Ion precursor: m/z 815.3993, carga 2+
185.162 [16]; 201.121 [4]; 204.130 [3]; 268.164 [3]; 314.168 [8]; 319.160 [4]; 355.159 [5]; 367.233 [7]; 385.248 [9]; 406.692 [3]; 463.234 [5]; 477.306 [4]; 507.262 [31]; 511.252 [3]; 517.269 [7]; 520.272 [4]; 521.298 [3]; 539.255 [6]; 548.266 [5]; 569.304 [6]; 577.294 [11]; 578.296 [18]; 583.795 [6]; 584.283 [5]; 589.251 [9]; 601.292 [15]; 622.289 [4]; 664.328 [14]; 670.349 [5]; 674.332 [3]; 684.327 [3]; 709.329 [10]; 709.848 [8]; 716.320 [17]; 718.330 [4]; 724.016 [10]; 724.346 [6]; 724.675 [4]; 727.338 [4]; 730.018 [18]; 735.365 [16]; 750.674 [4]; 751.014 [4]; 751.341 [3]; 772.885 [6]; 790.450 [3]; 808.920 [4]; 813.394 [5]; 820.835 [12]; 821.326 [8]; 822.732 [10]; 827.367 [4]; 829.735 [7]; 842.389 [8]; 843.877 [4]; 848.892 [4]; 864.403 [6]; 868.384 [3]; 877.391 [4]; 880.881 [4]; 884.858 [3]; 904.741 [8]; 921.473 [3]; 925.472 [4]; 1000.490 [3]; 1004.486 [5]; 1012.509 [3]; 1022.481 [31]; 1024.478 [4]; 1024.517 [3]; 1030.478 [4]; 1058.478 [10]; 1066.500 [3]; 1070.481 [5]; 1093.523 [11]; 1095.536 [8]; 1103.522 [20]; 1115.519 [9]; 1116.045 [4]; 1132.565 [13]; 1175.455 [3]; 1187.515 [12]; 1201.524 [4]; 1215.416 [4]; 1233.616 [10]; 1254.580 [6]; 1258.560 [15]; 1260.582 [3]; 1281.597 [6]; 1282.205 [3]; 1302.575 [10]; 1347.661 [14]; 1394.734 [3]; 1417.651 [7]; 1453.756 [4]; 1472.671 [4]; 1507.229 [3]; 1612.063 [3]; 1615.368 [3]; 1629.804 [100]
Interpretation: VIYGDTDSVFIESGK, probability 0.60
Measured neutral mass: 1628.784 Da
Ions assigned:
185.16,a(2)
548.27,b(5)
709.33,y(13) 2+
1254.58,y(12)
1417.65,y(13)
1629.80,p

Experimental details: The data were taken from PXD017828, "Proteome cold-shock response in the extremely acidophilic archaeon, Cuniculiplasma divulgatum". The sample was obtained from Cuniculiplasma divulgatum. Recorded for this sample: strain: S5 (JCM 30642T); material: cells; medium: modified DSMZ medium 88. The protease here was trypsin.